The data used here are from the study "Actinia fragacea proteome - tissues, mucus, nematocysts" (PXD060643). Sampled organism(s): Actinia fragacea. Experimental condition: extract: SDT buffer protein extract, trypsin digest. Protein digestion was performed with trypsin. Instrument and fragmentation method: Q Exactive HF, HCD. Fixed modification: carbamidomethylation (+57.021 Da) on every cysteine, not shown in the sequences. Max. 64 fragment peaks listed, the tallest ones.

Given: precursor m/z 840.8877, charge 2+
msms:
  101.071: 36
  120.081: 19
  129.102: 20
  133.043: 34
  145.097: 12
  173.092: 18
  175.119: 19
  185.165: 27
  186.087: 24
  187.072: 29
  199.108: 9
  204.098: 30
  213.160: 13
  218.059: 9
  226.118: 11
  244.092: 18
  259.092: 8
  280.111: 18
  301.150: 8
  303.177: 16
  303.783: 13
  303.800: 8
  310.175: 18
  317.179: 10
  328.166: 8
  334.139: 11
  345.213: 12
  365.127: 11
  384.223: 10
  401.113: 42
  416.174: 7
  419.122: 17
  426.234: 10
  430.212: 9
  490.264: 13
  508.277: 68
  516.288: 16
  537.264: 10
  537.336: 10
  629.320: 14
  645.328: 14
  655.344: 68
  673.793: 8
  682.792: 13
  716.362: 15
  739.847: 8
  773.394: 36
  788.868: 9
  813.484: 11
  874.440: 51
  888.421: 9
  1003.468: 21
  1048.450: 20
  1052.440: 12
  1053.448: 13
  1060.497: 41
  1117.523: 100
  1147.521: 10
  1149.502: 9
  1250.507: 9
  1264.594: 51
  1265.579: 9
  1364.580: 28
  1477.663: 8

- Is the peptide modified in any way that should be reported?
  No.

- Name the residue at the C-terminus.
  G, that is, glycine.

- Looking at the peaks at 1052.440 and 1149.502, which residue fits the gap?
  Between the peaks lies a gap of 97.062, matching proline (P), for which the residue mass is 97.053.

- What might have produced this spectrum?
  TAQDESYKEPTNLQG
Reliability: 0.99

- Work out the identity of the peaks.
  y2+ 204.098, y3+ 317.179, y6+ 629.320, y11+ 1265.579, b2+ 173.092, b3+ 301.150, b4+ 416.174, b9+ 1052.440, b10+ 1149.502, b12+ 1364.580, b12++ 682.792, b13+ 1477.663, y2-H2O+ 186.087, y2-NH3+ 187.072, b12-H2O++ 673.793, a2+ 145.097, immonium Q 101.071, b9+ iso1 1053.448

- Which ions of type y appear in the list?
  y2, y3, y6 and y11.

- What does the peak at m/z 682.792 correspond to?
  m/z 682.792 is due to b12++, that is, the first 12 residues (TAQDESYKEPTN), charge 2+.

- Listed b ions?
  b2, b3, b4, b9, b10, b12 and b13.

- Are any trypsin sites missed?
  missed=1; after K8.